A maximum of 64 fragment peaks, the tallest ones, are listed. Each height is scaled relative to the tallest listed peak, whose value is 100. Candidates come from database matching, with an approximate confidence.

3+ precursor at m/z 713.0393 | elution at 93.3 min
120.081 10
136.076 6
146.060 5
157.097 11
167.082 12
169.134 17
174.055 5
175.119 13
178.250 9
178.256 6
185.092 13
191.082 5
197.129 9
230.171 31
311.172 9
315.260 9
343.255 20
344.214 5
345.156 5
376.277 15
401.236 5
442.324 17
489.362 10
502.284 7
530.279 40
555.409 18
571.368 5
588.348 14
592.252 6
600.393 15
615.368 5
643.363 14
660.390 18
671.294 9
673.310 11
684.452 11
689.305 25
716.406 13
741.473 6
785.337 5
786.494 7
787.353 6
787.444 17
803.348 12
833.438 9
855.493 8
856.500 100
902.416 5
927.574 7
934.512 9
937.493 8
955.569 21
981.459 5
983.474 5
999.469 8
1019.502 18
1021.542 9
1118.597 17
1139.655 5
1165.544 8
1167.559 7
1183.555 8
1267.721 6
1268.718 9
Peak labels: 175.119 y1, 588.348 y6, 716.406 y7, 787.444 y8, 934.512 y9, 1021.542 y10, 1118.597 y11, 344.214 b1, 401.236 b2, 530.279 b3, 643.363 b4, 833.438 b5, 1019.502 b7, 502.284 a3, 615.368 a4, 120.081 F immonium, 230.171 tag ion
Top candidate: [TMT6plex]-NGEIW[Trp->Kynurenin]ADPSFAQGSGVIR (0.90)
Modified residues: a TMT 6/10/11-plex tag on the N-terminus and oxidation to kynurenine on W5 | Mass error: +7.4 ppm | Matched intensity: 30% | Backbone bonds with an ion: 12 of 17 | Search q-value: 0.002 | Taxon: Desulfitobacterium hafniense | Neutral mass: 2136.096 Da | Order taken from the database: A6-D7, G13-I17

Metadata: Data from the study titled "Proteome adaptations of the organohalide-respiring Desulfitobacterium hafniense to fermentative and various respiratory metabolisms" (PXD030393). Taxon: Desulfitobacterium hafniense DCB-2. Experimental condition: strain: DCB-2; material: cells; extract: OFF-Gel peptide fraction; fraction: 01. Digestion protease: trypsin. Mass spectrometer: Orbitrap Fusion Lumos. Fragmentation method: HCD.